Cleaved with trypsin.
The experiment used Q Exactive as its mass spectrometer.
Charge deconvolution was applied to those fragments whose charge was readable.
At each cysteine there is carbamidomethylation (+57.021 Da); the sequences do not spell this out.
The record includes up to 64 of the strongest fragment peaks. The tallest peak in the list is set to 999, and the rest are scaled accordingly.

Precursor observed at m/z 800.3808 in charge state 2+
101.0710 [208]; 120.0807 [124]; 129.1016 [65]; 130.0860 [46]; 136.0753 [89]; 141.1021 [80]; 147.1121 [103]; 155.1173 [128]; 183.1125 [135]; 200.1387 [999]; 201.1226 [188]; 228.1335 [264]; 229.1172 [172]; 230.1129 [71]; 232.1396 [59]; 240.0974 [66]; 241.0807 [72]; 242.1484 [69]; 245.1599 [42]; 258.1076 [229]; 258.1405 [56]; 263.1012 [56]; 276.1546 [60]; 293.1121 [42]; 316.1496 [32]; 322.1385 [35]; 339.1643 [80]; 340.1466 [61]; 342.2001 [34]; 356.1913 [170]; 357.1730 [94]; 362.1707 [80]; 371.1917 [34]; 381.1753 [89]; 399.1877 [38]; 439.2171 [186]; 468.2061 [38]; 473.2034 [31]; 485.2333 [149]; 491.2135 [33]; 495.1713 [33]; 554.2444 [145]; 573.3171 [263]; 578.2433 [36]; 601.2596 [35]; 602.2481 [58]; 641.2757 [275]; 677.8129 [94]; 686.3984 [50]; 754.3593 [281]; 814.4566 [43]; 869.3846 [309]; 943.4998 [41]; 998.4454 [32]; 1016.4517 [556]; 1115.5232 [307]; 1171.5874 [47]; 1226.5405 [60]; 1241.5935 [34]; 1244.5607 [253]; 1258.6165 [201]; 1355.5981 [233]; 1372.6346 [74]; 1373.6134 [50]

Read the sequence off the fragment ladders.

Precursor m/z = 800.3808, charge = 2+, neutral mass = 1598.747 Da.

y ions, from the C-terminus, starting at water plus a proton (19.018):
y1 147.1121: +128.0943 = K
y2 276.1546: +129.0425 = E
y3 439.2171: +163.0625 = Y
y4 554.2444: +115.0273 = D
y5 641.2757: +87.0313 = S
y6 754.3593: +113.0836 = L/I
y7 869.3846: +115.0253 = D
y8 1016.4517: +147.0671 = F
y9 1115.5232: +99.0715 = V
y10 1244.5607: +129.0375 = E
Intact peptide (MH+) less the final y ion: 355.19 = an unread stretch

b ladder, starting at 1.007 for a proton, read from the N-terminus:
b2 228.1335: +227.1262 = maybe A + R, or L/I + N, or Q + V; order not shown
b3 356.1913: +128.0578 = Q
b4 485.2333: +129.0420 = E

Together the steps give {227.1262}QEVFDLSDYEK, with each open stretch written as its mass. Mass does not tell L from I, so L stands for either.

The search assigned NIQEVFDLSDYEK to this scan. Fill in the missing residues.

- NI: calculated 227.127, observed 227.1262
Calculated mass 1598.746 Da; observed 1598.747 Da.

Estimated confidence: high
Fragment annotation: 101.0710 Q immonium; 120.0807 F immonium; 129.1016 y1-H2O; 130.0860 y1-NH3; 136.0753 Y immonium; 147.1121 y1; 183.1125 internal LS-H2O; 200.1387 a2; 201.1226 internal LS; 228.1335 b2; 229.1172 internal EV; 230.1129 internal QE-CO; 240.0974 internal QE-H2O; 242.1484 internal IQ; 258.1076 internal QE; 258.1405 y2-H2O; 263.1012 internal FD; 276.1546 y2; 293.1121 internal YE; 316.1496 internal DLS; 339.1643 b3-NH3; 356.1913 b3; 357.1730 internal QEV; 362.1707 internal VFD; 371.1917 internal IQE; 439.2171 y3; 468.2061 b4-NH3; 485.2333 b4; 491.2135 internal EVFD; 495.1713 internal SDYE; 554.2444 y4; 641.2757 y5; 677.8129 y11-H2O++; 754.3593 y6; 869.3846 y7; 998.4454 y8-H2O; 1016.4517 y8; 1115.5232 y9; 1244.5607 y10; 1355.5981 y11-NH3